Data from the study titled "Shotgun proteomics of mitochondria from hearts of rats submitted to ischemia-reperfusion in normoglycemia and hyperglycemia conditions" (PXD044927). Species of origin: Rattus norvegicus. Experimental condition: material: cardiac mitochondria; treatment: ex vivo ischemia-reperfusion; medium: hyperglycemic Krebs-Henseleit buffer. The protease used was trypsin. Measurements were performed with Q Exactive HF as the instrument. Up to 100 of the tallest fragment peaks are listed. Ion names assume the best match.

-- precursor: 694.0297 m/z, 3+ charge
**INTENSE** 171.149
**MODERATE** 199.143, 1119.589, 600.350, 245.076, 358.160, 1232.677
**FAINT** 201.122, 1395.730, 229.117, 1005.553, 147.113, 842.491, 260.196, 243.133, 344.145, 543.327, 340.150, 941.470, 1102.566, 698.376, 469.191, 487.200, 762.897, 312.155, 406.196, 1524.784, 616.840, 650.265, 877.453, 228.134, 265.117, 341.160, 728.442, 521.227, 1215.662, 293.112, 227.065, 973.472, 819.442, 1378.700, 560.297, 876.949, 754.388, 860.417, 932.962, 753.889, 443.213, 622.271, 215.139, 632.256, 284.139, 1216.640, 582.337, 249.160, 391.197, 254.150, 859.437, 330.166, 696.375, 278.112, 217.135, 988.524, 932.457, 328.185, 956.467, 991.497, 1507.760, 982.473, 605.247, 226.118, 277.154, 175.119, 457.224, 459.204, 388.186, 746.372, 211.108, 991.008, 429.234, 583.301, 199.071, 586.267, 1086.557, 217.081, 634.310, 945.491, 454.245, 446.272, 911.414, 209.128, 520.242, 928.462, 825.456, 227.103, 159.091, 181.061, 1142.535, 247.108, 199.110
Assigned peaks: 147.11 is y1; 260.20 is y2; 446.27 is y3; 543.33 is y4; 600.35 is y5; 728.44 is y6; 842.49 is y7; 1005.55 is y8; 1119.59 is y9; 560.30 is y9²⁺; 1232.68 is y10; 616.84 is y10²⁺; 1395.73 is y11; 698.38 is y11²⁺; 1524.78 is y12; 762.90 is y12²⁺; 819.44 is y13²⁺; 876.95 is y14²⁺; 941.47 is y15²⁺; 991.01 is y16²⁺; 199.14 is b2; 328.19 is b3; 443.21 is b4; 825.46 is y7-NH3; 988.52 is y8-NH3; 1102.57 is y9-NH3; 1215.66 is y10-NH3; 1378.70 is y11-NH3; 1507.76 is y12-NH3; 753.89 is y12-H2O²⁺; 754.39 is y12-NH3²⁺; 932.46 is y15-H2O²⁺; 932.96 is y15-NH3²⁺; 171.15 is a2; 201.12 is internal VE-CO; 211.11 is internal VE-H2O; 215.14 is internal IE-CO; 217.08 is internal ED-CO; 227.07 is internal ED-H2O; 228.13 is internal LN; 229.12 is internal VE; 243.13 is internal IE; 245.08 is internal ED; 249.16 is internal YL-CO; 265.12 is internal EY-CO; 277.15 is internal YL; 278.11 is internal NY; 284.14 is internal PW; 293.11 is internal EY; 340.15 is internal EDI-H2O; 341.16 is internal GPW; 344.15 is internal VED; 358.16 is internal EDI; 388.19 is internal IEY-H2O; 391.20 is internal YLN; 406.20 is internal IEY; 454.25 is internal GPWL; 487.20 is internal EDIE; 520.24 is internal EYLN; 521.23 is internal DIEY; 159.09 is imm(W); 877.45 is y14²⁺ 13C
Shortlist:
1. VVEDIEYLNYNKGPWLK [confident]
Theoretical neutral mass: 2079.0677 Da; Backbone bonds with an ion: 16 of 16; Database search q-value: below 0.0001; Precursor neutral mass: 2079.067 Da; Residues whose order the peaks leave open: none